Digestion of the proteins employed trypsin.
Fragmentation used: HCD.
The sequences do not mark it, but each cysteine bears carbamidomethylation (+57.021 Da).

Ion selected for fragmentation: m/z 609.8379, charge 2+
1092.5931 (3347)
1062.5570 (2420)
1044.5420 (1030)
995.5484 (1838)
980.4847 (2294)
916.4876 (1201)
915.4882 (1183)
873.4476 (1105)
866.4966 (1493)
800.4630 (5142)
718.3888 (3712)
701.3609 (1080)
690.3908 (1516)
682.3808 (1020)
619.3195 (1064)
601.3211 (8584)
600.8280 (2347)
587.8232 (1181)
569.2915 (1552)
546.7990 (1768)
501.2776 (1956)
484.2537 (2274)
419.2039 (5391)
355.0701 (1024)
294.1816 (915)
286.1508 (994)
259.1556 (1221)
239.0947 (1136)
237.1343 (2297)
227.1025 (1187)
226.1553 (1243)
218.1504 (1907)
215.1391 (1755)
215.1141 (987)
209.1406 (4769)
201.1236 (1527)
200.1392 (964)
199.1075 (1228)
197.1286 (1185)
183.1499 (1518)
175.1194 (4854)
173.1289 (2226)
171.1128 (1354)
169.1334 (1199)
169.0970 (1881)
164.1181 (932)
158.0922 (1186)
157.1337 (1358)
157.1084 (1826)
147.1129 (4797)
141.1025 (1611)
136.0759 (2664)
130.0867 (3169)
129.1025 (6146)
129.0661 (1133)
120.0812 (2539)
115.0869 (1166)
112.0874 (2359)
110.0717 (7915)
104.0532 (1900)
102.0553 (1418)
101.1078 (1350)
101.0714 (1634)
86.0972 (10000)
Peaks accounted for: 175.1194: y1 +R; 501.2776: y5; 800.4630: y8 +SIV; 915.4882: y9 +D; 1062.5570: y10 +F; 419.2039: b3 +RFD; 619.3195: b5 +SI; 718.3888: b6 +V; 916.4876: b8 +PT; 1044.5420: b10 +AG; 157.1084: y1-18; 158.0922: y1-17; 215.1141: y2-17; 286.1508: y3-17; 484.2537: y5-17; 701.3609: b6-17; 690.3908: a6; 600.8280: prec-18(2+); 601.3211: prec-17(2+); 86.0972: imm. L/I; 112.0874: imm. R-17; 120.0812: imm. F
Leading candidate: RFDSIVPTAGR
Confidence: 90%
Alternative assignments: none found
Chemical formula: C53H87N17O16 | Calculated mass: 1217.6517 Da | Precursor error: +7.9 ppm | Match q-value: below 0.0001 | Measured neutral mass: 1217.661 Da